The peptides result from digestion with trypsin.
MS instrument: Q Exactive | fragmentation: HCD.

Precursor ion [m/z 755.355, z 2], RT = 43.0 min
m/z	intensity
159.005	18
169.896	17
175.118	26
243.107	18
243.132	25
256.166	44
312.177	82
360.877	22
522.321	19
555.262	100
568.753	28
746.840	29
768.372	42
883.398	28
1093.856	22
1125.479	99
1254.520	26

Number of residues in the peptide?
13 amino acid residues.

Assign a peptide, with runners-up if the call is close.
#1 AALENQDNVNEHR [0.99]

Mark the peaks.
175.118 y1 | 312.177 y2 | 555.262 y4 | 768.372 y6 | 883.398 y7 | 256.166 b3 | 746.840 precursor-NH3^2 | 243.107 internal NQ | 243.132 internal LE

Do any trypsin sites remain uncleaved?
No, none.

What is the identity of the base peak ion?
m/z 555.262 = y4; the last 4 residues (NEHR), charge 1+.

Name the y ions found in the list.
y1, y2, y4, y6 and y7.

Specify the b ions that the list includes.
b3.